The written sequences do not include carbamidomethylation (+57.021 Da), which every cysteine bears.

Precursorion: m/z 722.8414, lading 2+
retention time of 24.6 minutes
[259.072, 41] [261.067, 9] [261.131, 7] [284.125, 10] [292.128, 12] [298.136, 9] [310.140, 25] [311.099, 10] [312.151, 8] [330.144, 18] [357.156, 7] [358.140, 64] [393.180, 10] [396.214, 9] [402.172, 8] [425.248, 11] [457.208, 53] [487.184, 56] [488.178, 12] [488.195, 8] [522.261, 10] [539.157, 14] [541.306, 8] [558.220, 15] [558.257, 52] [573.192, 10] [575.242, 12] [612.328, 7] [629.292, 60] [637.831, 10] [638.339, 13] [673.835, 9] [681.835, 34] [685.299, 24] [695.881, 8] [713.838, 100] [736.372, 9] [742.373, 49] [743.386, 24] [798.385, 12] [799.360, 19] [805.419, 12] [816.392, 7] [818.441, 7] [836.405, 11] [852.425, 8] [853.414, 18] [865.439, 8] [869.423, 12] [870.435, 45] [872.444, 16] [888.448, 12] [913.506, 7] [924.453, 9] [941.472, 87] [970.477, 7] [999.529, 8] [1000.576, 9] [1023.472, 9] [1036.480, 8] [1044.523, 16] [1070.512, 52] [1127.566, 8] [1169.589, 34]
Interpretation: QM(+15.99)VEAQLATFM(+31.99)K
ID confidence: good, 90%
Alternative assignments: none close
PTMs: oxidation on M2 and dioxidation on M11 | Formula: C61H101N15O21S2 | Precursor mass error: -3.8 ppm | Intensity explained: 67% | Bond coverage: 9 of 11 | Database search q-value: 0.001 | Protein match: Protein S100-A9 (S100a9, P31725) | Organism: Mus musculus | Precursor neutral mass: 1443.668 Da
Matched peaks:
b(2)-17 259.072
y(2)-18 292.128
y(2) 310.140
b(3)-18 357.156
b(3)-17 358.140
y(3) 457.208
b(4)-17 487.184
b(5)-17 558.220
y(4) 558.257
b(5) 575.242
y(5) 629.292
b(6)-18 685.299
p-18(2+) 713.838
y(6) 742.373
b(7)-18 798.385
b(7)-17 799.360
b(7) 816.392
y(7)-18 852.425
y(7)-17 853.414
b(8)-18 869.423
y(7) 870.435
y(8)-17 924.453
y(8) 941.472
y(9) 1070.512
y(10) 1169.589

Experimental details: In terms of species, the sample is from Mus musculus. Sample details: material: spleen macrophages; health: beta-thalassemia; genotype: Hbbth3/+ (heterozygous beta1/beta2 globin deletion). The enzyme used for digestion was trypsin. Source instrument: timsTOF Pro 2.